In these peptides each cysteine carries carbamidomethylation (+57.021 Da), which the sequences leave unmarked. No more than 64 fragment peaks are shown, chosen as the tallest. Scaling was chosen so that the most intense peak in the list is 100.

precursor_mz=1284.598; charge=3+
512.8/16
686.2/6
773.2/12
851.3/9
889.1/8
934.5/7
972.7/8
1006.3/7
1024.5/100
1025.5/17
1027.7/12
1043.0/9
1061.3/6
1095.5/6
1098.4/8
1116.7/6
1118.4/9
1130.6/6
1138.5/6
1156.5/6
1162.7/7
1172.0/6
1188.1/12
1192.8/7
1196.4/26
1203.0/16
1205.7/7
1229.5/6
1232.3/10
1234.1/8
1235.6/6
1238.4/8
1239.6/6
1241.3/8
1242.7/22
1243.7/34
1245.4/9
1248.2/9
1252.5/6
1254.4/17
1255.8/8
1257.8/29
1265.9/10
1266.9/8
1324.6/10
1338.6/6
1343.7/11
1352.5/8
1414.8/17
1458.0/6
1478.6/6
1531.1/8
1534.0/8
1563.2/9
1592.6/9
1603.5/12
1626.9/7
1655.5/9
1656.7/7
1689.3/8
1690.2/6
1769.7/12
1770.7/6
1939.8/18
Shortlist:
#1 LDLDEVDDSEVLEALLAVDEEEEDAAPPGGGGGAEAVR (toss-up)
Peaks accounted for:
512.8/16 = y12++
686.2/6 = ?
773.2/12 = y9
851.3/9 = ?
889.1/8 = ?
934.5/7 = ?
972.7/8 = ?
1006.3/7 = ?
1024.5/100 = y12
1025.5/17 = y12 iso1
1027.7/12 = b19++
1043.0/9 = ?
1061.3/6 = ?
1095.5/6 = y13
1098.4/8 = y23++
1116.7/6 = ?
1118.4/9 = ?
1130.6/6 = ?
1138.5/6 = ?
1156.5/6 = ?
1162.7/7 = ?
1172.0/6 = ?
1188.1/12 = ?
1192.8/7 = ?
1196.4/26 = ?
1203.0/16 = ?
1205.7/7 = ?
1229.5/6 = ?
1232.3/10 = ?
1234.1/8 = ?
1235.6/6 = ?
1238.4/8 = ?
1239.6/6 = ?
1241.3/8 = ?
1242.7/22 = ?
1243.7/34 = ?
1245.4/9 = ?
1248.2/9 = ?
1252.5/6 = ?
1254.4/17 = ?
1255.8/8 = ?
1257.8/29 = ?
1265.9/10 = ?
1266.9/8 = ?
1324.6/10 = ?
1338.6/6 = ?
1343.7/11 = b24++
1352.5/8 = y28-NH3++ or y28-H2O++
1414.8/17 = b26++
1458.0/6 = ?
1478.6/6 = ?
1531.1/8 = b29-H2O++
1534.0/8 = ?
1563.2/9 = ?
1592.6/9 = ?
1603.5/12 = ?
1626.9/7 = ?
1655.5/9 = ?
1656.7/7 = ?
1689.3/8 = y34-H2O++
1690.2/6 = ?
1769.7/12 = b16
1770.7/6 = b16 iso1
1939.8/18 = b18

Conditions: Cleaved with trypsin. Fragmentation | CID. Expect fragment mass errors of up to 0.5 m/z.